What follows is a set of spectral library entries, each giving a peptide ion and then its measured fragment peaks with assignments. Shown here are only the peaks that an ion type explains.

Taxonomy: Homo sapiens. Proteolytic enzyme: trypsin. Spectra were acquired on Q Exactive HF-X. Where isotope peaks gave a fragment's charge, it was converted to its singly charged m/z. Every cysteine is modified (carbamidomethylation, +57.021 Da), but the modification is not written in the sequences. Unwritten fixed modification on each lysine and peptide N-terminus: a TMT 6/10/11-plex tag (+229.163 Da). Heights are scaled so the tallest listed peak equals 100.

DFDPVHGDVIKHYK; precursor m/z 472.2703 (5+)
110.071 100 immonium H
120.081 7 immonium F
136.076 12 immonium Y
167.093 3 HG-CO internal
195.088 10 HG internal
230.171 60 whole tag
237.135 4 VH internal
272.127 5 GDV internal
310.115 14 HGD internal
345.198 19 b1
345.222 2 y4³⁺
376.276 34 y1
409.184 8 VHGD internal
464.272 8 a2
492.267 21 b2
506.236 2 PVHGD internal
539.340 36 y2
570.419 2 VIK internal
607.294 100 b3
676.399 23 y3
704.347 15 b4
775.420 7 a5
803.416 12 b5
1033.658 21 y4
1112.524 12 b8
1146.743 11 y5
1245.811 11 y6
1360.838 11 y7
1417.860 43 y8
1554.918 56 y9
1681.933 4 b11
How sure: 99%